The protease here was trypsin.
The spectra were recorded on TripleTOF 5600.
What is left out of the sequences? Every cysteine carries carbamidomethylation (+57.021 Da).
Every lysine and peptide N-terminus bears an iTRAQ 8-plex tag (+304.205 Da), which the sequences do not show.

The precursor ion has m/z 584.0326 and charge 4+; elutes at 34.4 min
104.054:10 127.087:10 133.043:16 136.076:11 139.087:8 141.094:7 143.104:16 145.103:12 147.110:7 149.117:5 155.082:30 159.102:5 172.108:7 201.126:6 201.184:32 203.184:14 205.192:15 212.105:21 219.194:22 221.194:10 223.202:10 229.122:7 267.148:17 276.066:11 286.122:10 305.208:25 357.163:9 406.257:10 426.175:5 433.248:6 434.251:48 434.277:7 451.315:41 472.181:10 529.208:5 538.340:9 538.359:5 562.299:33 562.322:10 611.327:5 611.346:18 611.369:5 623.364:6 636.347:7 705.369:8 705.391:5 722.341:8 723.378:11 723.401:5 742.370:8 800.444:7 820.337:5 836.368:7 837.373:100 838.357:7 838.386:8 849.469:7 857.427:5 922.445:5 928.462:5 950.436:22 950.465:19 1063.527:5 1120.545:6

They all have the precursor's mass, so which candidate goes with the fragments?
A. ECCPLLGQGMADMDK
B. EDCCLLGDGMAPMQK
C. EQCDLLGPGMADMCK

Pick C, EQCDLLGPGMADMCK. b and y ion matches: 3 for A, 3 for B and 12 for C.

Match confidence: 99%
Fragment annotation: y1 +K at 451.315; y2 +C at 611.346; y4 +DM at 857.427; y5 +A at 928.462; y14^2+ at 950.436; b1 +E at 434.251; b2 +Q at 562.322; b3 +C at 722.341; b4 +D at 837.373; b5 +L at 950.465; b6 +L at 1063.527; b7 +G at 1120.545; b4-NH3 at 820.337; a1 at 406.257; internal-PGM at 286.122; internal-PGMAD at 472.181; immonium M at 104.054; immonium C(cam) at 133.043